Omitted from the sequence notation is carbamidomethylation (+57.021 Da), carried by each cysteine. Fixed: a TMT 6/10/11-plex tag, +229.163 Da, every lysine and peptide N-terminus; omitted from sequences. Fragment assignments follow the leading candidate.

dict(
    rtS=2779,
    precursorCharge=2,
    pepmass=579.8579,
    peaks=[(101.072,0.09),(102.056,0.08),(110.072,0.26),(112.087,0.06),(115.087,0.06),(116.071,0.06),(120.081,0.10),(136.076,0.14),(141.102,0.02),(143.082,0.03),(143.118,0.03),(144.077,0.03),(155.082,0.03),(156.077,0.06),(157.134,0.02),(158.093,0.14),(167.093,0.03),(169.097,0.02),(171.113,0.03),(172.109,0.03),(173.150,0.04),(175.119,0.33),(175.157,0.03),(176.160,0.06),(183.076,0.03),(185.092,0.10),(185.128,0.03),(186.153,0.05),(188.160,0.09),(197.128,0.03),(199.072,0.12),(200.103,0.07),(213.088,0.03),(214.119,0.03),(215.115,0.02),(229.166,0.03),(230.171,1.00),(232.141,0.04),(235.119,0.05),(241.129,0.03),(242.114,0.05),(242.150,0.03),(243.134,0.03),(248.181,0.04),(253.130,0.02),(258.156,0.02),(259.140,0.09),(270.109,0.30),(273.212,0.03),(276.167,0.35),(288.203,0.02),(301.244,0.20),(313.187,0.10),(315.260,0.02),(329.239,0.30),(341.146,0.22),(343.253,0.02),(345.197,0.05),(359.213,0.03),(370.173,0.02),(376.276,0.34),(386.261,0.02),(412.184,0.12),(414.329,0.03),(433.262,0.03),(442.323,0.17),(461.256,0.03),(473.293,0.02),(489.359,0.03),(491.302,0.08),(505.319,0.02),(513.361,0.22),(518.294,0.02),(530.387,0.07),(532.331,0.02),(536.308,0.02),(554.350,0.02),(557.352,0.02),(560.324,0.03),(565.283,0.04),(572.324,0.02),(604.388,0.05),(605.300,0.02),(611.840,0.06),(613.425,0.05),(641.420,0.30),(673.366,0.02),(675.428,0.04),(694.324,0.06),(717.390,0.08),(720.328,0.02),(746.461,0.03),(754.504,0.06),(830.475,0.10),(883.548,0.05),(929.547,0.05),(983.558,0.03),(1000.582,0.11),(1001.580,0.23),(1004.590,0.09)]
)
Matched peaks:
175.119,y(1) +R
276.167,y(2) +T
518.294,y(4) +LE
717.390,y(6) +AQ
830.475,y(7) +I
329.239,b(1) +V
442.323,b(2) +I
513.361,b(3) +A
641.420,b(4) +Q
754.504,b(5) +L
883.548,b(6) +E
158.093,y(1)-17
258.156,y(2)-18
259.140,y(2)-17
301.244,a(1)
414.329,a(2)
613.425,a(4)
313.187,internal IAQ
101.072,immonium Q
102.056,immonium E
112.087,immonium R-17
230.171,whole tag
Potential peptides:
1) VIAQLETR	near certain, 99%
Modified residues: only the fixed ones; Molecular formula: C48[13C]4H92N13[15N]O15; Monoisotopic mass: 1157.6971 Da; Share of listed intensity explained: 47%; Precursor neutral mass: 1157.701 Da

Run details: Source organism: Mus musculus. Experimental condition: material: skeletal muscle. The sample was digested using trypsin. Instrument: Q Exactive HF.